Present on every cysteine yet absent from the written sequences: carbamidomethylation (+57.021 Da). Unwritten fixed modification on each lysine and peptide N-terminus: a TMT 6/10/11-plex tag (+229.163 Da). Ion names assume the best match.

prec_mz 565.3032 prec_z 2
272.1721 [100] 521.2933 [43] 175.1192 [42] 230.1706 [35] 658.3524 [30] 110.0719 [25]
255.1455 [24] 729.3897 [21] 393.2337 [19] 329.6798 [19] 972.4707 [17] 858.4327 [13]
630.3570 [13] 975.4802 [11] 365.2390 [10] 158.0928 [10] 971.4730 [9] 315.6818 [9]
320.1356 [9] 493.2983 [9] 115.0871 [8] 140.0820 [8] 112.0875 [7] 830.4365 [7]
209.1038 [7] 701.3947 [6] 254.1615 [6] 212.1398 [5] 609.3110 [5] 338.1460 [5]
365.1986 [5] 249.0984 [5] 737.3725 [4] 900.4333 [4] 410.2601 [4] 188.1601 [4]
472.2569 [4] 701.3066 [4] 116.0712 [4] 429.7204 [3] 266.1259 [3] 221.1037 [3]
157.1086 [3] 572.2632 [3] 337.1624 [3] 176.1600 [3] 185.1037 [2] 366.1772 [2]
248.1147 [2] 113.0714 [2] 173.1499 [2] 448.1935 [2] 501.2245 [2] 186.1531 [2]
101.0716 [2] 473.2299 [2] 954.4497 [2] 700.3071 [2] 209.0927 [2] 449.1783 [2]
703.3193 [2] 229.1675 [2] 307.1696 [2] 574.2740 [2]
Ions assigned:
175.1192  y1 +R
272.1721  y2 +P
472.2569  y4 +AE
609.3110  y5 +H
737.3725  y6 +Q
393.2337  b1 +Y
521.2933  b2 +Q
658.3524  b3 +H
729.3897  b4 +A
365.1986  b4(2+)
858.4327  b5 +E
429.7204  b5(2+)
157.1086  y1-H2O
158.0928  y1-NH3
254.1615  y2-H2O
255.1455  y2-NH3
365.2390  a1
493.2983  a2
630.3570  a3
701.3947  a4
830.4365  a5
209.1038  internal HA
266.1259  internal QH
320.1356  internal HAE-H2O
337.1624  internal QHA
338.1460  internal HAE
101.0716  Imm-Q
110.0719  Imm-H
112.0875  Imm-R-NH3
230.1706  tag ion
Rank 1: YQHAEPR
Posterior probability: 99%
PTMs: only the fixed ones
Chemical formula: C47[13C]4H77N14[15N]O14
Monoisotopic mass: 1128.5879 Da
Precursor mass error: +3.5 ppm
Share of listed intensity explained: 75%
Cleavages seen: 6 of 6
Protein match: AMP deaminase 1 (Ampd1, Q3V1D3)
Location: 417-423
Order taken from the database: none

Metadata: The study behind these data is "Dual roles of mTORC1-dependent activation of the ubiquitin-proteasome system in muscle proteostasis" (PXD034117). Derived from Mus musculus. The peptides result from digestion with trypsin. Instrument = Q Exactive HF.